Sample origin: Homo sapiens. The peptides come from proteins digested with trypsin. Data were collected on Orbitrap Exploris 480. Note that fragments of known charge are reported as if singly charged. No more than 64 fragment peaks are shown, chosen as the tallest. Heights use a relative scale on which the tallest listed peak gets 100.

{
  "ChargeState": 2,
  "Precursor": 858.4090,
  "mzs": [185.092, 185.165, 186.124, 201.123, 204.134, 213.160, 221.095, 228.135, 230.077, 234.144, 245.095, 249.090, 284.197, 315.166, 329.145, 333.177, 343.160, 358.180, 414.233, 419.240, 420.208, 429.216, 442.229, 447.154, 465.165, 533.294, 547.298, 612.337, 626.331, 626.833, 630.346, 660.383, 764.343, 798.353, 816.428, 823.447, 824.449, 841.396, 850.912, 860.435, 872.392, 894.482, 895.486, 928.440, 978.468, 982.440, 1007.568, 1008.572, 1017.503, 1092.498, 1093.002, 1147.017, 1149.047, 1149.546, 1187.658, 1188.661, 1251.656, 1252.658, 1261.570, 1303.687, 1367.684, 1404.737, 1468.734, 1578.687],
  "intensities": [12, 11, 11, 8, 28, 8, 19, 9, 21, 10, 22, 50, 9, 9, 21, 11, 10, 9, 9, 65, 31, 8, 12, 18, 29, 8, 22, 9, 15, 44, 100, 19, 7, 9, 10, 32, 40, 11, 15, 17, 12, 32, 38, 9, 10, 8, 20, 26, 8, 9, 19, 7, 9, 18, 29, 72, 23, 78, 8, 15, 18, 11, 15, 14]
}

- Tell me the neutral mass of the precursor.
  Subtract 1.00728 from the m/z and multiply the result by 2: 1714.803 Da.

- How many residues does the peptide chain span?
  Number of residues: 14.

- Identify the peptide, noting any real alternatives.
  {"M[+15.9949]TTDPM[+15.9949]LAYLQPFR": "confident"}

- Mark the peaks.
  419.240 → y3
547.298 → y4
660.383 → y5
823.447 → y6
894.482 → y7
1007.568 → y8
1251.656 → y10
626.331 → y10²⁺
249.090 → b2
465.165 → b4
1187.658 → y10-CH4SO
185.092 → b2-CH4SO
447.154 → b4-H2O
221.095 → a2
358.180 → internal-PM[+15.9949]L
429.216 → internal-PM[+15.9949]LA